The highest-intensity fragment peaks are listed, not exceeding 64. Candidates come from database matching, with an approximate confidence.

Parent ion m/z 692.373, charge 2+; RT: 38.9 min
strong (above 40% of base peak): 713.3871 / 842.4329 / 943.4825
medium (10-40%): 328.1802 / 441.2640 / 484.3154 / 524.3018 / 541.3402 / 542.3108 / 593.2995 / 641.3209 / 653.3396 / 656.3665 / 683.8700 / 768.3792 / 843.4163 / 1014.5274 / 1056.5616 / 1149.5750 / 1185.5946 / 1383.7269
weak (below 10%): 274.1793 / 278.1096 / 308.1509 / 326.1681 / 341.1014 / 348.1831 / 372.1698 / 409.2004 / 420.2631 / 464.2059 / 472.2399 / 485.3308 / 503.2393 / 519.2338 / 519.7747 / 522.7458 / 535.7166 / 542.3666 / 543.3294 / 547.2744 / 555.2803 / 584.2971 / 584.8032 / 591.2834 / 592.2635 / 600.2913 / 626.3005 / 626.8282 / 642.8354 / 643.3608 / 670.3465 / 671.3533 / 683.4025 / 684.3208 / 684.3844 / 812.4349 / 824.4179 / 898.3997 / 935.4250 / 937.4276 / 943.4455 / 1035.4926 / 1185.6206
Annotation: 274.18 y2 | 484.32 y4 | 541.34 y5 | 656.37 y6 | 713.39 y7 | 842.43 y8 | 943.48 y9 | 472.24 y9^2+ | 1056.56 y10 | 1185.62 y11 | 593.30 y11^2+ | 642.84 y12^2+ | 328.18 b3 | 441.26 b4 | 542.31 b5 | 671.35 b6 | 843.42 b8 | 824.42 y8-H2O | 519.77 y10-H2O^2+ | 584.30 y11-H2O^2+ | 584.80 y11-NH3^2+ | 524.30 b5-H2O | 653.34 b6-H2O | 643.36 a6 | 683.87 precursor-NH3^2+ | 1383.73 precursor
First choice: VVELTEGDGPIVR, 99%
PTMs: none; Calculated monoisotopic mass: 1382.7405 Da; Intensity explained: 68%; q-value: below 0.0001

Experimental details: Digestion: trypsin.